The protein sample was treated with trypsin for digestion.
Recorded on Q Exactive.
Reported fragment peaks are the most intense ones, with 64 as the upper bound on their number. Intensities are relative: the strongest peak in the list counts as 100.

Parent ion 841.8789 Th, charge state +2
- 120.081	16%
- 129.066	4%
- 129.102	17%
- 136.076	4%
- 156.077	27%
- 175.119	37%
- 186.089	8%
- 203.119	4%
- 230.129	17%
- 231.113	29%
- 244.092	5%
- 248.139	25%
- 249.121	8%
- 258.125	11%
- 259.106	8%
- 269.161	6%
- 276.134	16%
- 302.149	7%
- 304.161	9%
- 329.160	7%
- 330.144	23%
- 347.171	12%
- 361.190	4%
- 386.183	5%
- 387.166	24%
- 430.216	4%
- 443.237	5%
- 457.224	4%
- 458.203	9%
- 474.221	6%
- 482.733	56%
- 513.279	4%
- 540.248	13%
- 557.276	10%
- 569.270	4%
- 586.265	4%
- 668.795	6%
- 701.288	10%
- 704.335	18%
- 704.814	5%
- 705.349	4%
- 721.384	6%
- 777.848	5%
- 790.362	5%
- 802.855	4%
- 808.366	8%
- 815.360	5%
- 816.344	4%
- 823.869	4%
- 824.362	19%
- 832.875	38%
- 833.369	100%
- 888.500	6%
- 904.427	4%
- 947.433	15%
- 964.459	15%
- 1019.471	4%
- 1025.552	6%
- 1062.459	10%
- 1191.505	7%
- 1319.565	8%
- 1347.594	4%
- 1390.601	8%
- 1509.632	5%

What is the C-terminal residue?
Arginine (R).

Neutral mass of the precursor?
It is 1681.743 Da, since (m/z − 1.00728) × 2 gives that value.

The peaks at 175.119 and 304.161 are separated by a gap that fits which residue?
Delta = 129.042; match: glutamate (E) (residue mass 129.043).

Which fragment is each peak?
120.081 = F immonium, 129.066 = int AG, 175.119 = y1, 244.092 = int NE, 248.139 = a2, 258.125 = b2-H2O, 259.106 = b2-NH3, 276.134 = b2, 304.161 = y2, 329.160 = b3-H2O, 330.144 = b3-NH3, 347.171 = b3, 386.183 = b4-H2O, 387.166 = b4-NH3, 443.237 = y3-NH3, 457.224 = b5-H2O, 458.203 = b5-NH3, 474.221 = y7-NH3(2+), 482.733 = y7(2+), 540.248 = y8(2+), 557.276 = y4-NH3, 586.265 = b6-H2O, 668.795 = y11(2+), 701.288 = b7-H2O, 777.848 = y13(2+), 832.875 = precursor-H2O(2+), 833.369 = precursor-NH3(2+), 947.433 = y7-NH3, 964.459 = y7, 1062.459 = y8-NH3, 1191.505 = y9-NH3, 1319.565 = y11-NH3, 1390.601 = y12-NH3

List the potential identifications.
QFAGAEDNEFNRER
Assignment confidence: 0.99
Not ruled out: -